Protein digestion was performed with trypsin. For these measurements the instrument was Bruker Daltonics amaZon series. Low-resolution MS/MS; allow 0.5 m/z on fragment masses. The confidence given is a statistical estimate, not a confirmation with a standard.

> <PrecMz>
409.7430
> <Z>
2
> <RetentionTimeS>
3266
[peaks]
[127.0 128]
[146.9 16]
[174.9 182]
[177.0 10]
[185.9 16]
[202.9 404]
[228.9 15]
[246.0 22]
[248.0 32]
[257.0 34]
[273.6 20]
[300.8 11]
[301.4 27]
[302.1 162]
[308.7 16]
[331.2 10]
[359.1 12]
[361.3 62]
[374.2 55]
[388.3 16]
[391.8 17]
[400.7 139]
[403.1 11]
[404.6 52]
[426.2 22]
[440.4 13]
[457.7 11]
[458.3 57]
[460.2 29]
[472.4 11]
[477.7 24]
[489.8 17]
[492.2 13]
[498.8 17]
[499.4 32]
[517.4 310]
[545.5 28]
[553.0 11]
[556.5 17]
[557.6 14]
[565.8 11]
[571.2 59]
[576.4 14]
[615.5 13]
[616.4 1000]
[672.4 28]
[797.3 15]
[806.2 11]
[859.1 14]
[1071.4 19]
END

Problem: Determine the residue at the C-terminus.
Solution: Lysine (K)

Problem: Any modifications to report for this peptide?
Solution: No.

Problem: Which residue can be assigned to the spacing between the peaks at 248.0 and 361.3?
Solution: The difference is 113.3, which corresponds to leucine or isoleucine (L/I), residue mass 113.1.

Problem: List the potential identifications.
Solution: AMVGVLTK
P(correct): 0.99

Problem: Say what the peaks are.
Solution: 174.9 a2 | 202.9 b2 | 248.0 y2 | 302.1 b3 | 361.3 y3 | 374.2 y7++ | 400.7 precursor-H2O++ | 458.3 b5 | 460.2 y4 | 499.4 y5-H2O | 517.4 y5 | 571.2 b6 | 616.4 y6 | 672.4 b7

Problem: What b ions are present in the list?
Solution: b2, b3, b5, b6 and b7.

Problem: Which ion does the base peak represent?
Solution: Assignment for m/z 616.4: y6, i.e. the last 6 residues (VGVLTK), charge 1+.

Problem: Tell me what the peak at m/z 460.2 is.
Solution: Ion: y4. m/z: 460.2. Corresponds to the last 4 residues (VLTK), charge 1+.